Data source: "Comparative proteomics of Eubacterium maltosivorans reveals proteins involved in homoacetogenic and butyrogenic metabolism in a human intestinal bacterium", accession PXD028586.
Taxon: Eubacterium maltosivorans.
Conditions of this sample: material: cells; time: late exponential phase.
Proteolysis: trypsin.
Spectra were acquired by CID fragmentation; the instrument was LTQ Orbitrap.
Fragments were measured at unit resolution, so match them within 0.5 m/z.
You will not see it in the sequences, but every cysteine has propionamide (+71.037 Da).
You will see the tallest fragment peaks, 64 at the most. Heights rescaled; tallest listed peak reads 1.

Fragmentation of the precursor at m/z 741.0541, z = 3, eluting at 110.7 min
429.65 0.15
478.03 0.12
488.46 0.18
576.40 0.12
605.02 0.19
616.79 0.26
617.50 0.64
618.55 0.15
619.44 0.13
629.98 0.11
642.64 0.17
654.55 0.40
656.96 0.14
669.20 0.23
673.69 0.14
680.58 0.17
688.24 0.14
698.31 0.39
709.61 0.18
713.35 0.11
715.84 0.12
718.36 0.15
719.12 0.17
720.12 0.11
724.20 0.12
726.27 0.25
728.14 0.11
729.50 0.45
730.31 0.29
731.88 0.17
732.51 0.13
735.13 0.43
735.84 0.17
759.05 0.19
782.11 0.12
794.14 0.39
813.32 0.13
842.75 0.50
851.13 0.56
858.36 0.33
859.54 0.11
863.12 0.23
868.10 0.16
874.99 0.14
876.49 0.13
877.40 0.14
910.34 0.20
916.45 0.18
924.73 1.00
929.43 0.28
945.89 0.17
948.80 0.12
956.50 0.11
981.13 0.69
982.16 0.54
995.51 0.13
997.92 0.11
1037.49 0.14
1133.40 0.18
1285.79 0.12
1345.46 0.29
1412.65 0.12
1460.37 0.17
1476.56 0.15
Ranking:
1. EMLFNAKEESLALKEAIER (very strong)
PTMs: none | Formula: C97H161N25O32S | Monoisotopic mass: 2220.1460 Da | Cleavages seen: 10 of 18 | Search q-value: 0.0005 | From protein: Ribonuclease Y (rny, A0A4V1GLX5) | Protein positions: 58-76 | Observed mass: 2220.140 Da | Order not fixed by the main ion series: A6-E8, E9-L11, E15-R19
Fragment ions:
429.65 0.15 [y7 2+]
478.03 0.12 [unknown]
488.46 0.18 [unknown]
576.40 0.12 [unknown]
605.02 0.19 [unknown]
616.79 0.26 [y16 3+]
617.50 0.64 [y5]
618.55 0.15 [y5 13C]
619.44 0.13 [unknown]
629.98 0.11 [y11 2+]
642.64 0.17 [unknown]
654.55 0.40 [y17 3+]
656.96 0.14 [unknown]
669.20 0.23 [unknown]
673.69 0.14 [unknown]
680.58 0.17 [unknown]
688.24 0.14 [b6-H2O]
698.31 0.39 [y18 3+]
709.61 0.18 [unknown]
713.35 0.11 [unknown]
715.84 0.12 [unknown]
718.36 0.15 [unknown]
719.12 0.17 [unknown]
720.12 0.11 [unknown]
724.20 0.12 [unknown]
726.27 0.25 [unknown]
728.14 0.11 [unknown]
729.50 0.45 [unknown]
730.31 0.29 [unknown]
731.88 0.17 [unknown]
732.51 0.13 [unknown]
735.13 0.43 [prec-H2O 3+]
735.84 0.17 [unknown]
759.05 0.19 [unknown]
782.11 0.12 [unknown]
794.14 0.39 [y14 2+]
813.32 0.13 [unknown]
842.75 0.50 [unknown]
851.13 0.56 [y15 2+]
858.36 0.33 [y7]
859.54 0.11 [y7 13C]
863.12 0.23 [unknown]
868.10 0.16 [unknown]
874.99 0.14 [unknown]
876.49 0.13 [unknown]
877.40 0.14 [unknown]
910.34 0.20 [unknown]
916.45 0.18 [unknown]
924.73 1.00 [y16 2+]
929.43 0.28 [y8]
945.89 0.17 [unknown]
948.80 0.12 [unknown]
956.50 0.11 [unknown]
981.13 0.69 [y17 2+]
982.16 0.54 [unknown]
995.51 0.13 [unknown]
997.92 0.11 [unknown]
1037.49 0.14 [unknown]
1133.40 0.18 [unknown]
1285.79 0.12 [unknown]
1345.46 0.29 [unknown]
1412.65 0.12 [unknown]
1460.37 0.17 [unknown]
1476.56 0.15 [b13]